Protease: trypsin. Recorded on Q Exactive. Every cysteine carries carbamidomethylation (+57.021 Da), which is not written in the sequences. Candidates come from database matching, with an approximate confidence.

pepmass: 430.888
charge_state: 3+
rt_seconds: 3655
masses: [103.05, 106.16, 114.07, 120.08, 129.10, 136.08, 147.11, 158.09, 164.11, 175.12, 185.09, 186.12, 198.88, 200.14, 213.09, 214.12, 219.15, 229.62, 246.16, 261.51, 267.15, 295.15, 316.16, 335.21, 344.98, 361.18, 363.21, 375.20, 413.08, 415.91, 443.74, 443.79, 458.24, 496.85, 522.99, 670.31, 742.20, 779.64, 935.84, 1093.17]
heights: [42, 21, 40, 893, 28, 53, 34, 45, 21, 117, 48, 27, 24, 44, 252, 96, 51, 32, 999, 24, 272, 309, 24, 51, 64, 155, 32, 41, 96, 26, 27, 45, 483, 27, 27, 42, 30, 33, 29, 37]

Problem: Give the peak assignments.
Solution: 175.12 [y1 +R]; 246.16 [y2 +A]; 361.18 [y3 +D]; 458.24 [y4 +P]; 229.62 [y4^2]; 670.31 [y6 +PD]; 295.15 [b2 +FF]; 158.09 [y1-NH3]; 267.15 [a2]; 185.09 [internal PD-CO]; 186.12 [internal VN-CO]; 213.09 [internal PD]; 214.12 [internal VN]; 120.08 [imm. F]

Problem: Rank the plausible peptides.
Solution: FFVNLPDPDAR [99%]